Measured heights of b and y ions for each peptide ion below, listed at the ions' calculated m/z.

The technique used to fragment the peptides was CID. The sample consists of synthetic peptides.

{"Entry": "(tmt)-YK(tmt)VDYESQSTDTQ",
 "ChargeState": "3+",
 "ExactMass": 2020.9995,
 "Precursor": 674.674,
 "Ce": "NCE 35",
 "mz": [248.124,363.151,425.284,464.199,482.797,551.231,564.329,628.850,736.395,766.321,779.911,830.435,849.560,887.949,938.472,964.587,1058.427],
 "height": [60,30,20,50,120,70,40,280,420,40,330,480,10,609,999,10,10],
 "annotation": ["y2","y3","b3 2+","y4","b4 2+","y5","b5 2+","b6 2+","b8 2+","y7","b9 2+","b10 2+","b3","b11 2+","b12 2+","b4","y9"]}

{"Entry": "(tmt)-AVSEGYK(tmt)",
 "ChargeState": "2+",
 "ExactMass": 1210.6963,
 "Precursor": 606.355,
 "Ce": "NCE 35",
 "mz": [301.207,363.205,376.276,400.276,487.308,539.339,596.361,616.350,673.372,725.403,812.435,836.435,911.504],
 "height": [709,20,340,559,290,140,789,380,180,280,999,220,609],
 "annotation": ["b1","y4 2+","y1","b2","b3","y2","y3","b4","b5","y4","y5","b6","y6"]}

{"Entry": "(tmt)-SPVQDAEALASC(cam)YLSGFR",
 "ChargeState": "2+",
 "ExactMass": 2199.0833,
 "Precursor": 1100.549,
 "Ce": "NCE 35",
 "mz": [317.202,414.255,466.241,513.323,530.748,579.325,641.382,742.388,756.409,827.446,844.391,902.419,942.451,956.489,989.451,1027.526,1060.488,1140.610,1173.572,1211.647,1244.609,1298.679,1373.652,1444.689,1458.710,1559.716,1621.773,1687.774,1734.857,1786.843,1821.889,1883.896],
 "height": [64,21,64,106,21,42,149,64,850,128,21,128,42,404,383,319,680,255,276,191,510,64,213,999,21,234,42,106,42,21,21,404],
 "annotation": ["b1","b2","y4","b3","y9 2+","y5","b4","y6","b5","b6","y15 2+","y7","y17 2+","b7","y8","b8","y9","b9","y10","b10","y11","b11","y12","y13","b12","y14","b13","y15","b14","y16","b15","y17"]}

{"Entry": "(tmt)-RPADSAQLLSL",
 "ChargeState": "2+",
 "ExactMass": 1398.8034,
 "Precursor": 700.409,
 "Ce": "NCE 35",
 "mz": [219.134,386.271,414.232,478.262,534.804,554.361,591.346,634.862,644.398,669.388,731.430,827.457,955.516,1014.547,1068.600,1181.684],
 "height": [20,40,10,320,779,10,999,609,60,270,10,30,90,30,100,50],
 "annotation": ["y2","b1","b6 2+","b7 2+","b8 2+","b3","b9 2+","b10 2+","y6","b4","y7","b6","b7","y10","b8","b9"]}

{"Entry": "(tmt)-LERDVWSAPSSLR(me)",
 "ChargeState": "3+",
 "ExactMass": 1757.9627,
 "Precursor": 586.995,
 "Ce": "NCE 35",
 "mz": [189.135,287.171,302.219,314.703,322.690,343.254,372.216,389.251,421.750,459.246,472.297,476.283,508.780,514.790,558.306,566.293,573.336,593.825,628.398,642.351,644.373,685.867,708.865,729.383,731.405,743.425,785.925,842.493,917.484,1016.552,1028.573,1115.605,1131.579,1186.642],
 "height": [100,70,240,50,10,60,290,20,40,30,100,70,40,80,320,220,360,70,30,60,190,100,50,999,190,40,270,40,60,110,10,10,10,40],
 "annotation": ["y1","y5 2+","y2","b3 2+","y6 2+","b1","b4 2+","y3","b5 2+","y8 2+","b2","y4","y9 2+","b6 2+","b7 2+","y10 2+","y5","b8 2+","b3","b9 2+","y6","b10 2+","y12 2+","b11 2+","y7","b4","b12 2+","b5","y8","y9","b6","b7","y10","b8"]}

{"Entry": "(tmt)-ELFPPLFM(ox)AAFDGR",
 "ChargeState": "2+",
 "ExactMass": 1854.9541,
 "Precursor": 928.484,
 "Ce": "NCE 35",
 "mz": [359.213,472.297,619.365,1237.603,1384.672,1497.756,1624.828],
 "height": [214,428,999,785,143,71,214],
 "annotation": ["b1","b2","b3","y11","y12","y13","b12"]}

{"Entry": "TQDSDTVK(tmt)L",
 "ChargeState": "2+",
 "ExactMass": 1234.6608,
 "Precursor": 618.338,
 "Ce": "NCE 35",
 "mz": [230.114,345.140,432.173,446.271,489.360,503.785,547.199,552.790,567.814,588.428,648.247,689.476,747.316,804.503,891.535,1006.562],
 "height": [170,100,40,30,689,100,150,999,130,320,80,200,200,140,160,390],
 "annotation": ["b2","b3","b4","y6 2+","y2","y7 2+","b5","b8 2+","y8 2+","y3","b6","y4","b7","y5","y6","y7"]}

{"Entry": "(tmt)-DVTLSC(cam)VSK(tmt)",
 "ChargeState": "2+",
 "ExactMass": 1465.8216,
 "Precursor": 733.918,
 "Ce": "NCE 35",
 "mz": [345.197,376.276,444.266,463.308,545.313,562.376,658.397,722.407,745.429,809.439,905.460,922.523,1004.528,1023.571,1091.560,1122.639],
 "height": [649,210,440,500,490,230,440,280,190,999,200,440,220,669,120,340],
 "annotation": ["b1","y1","b2","y2","b3","y3","b4","y4","b5","y5","b6","y6","b7","y7","b8","y8"]}

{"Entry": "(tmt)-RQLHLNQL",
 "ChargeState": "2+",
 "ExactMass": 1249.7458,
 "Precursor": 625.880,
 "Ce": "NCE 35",
 "mz": [260.160,374.203,382.740,386.271,433.248,439.282,487.287,496.304,514.330,560.333,737.430,764.473,865.489,877.557,991.600],
 "height": [10,120,120,80,30,190,140,310,80,999,40,150,20,110,50],
 "annotation": ["y2","y3","b4 2+","b1","y7 2+","b5 2+","y4","b6 2+","b2","b7 2+","y6","b4","y7","b5","b6"]}

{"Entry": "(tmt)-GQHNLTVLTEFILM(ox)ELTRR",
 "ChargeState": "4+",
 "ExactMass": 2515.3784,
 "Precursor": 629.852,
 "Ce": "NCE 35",
 "mz": [276.658,287.192,333.680,390.222,415.250,432.268,440.746,441.908,467.761,490.280,524.303,546.822,552.309,579.990,597.837,617.685,661.867,666.352,701.386,712.882,735.401,769.424,791.943,818.958,869.482,926.024,983.046],
 "height": [130,30,619,430,130,350,80,30,30,40,40,40,180,10,70,20,30,20,20,210,20,420,10,549,999,390,170],
 "annotation": ["b3 2+","b1","b4 2+","b5 2+","b2","y3","b6 2+","y10 3+","y7 2+","b7 2+","y8 2+","b8 2+","b3","y14 3+","y9 2+","y15 3+","b10 2+","b4","y17 3+","y11 2+","b11 2+","y12 2+","b12 2+","y13 2+","y14 2+","y15 2+","y16 2+"]}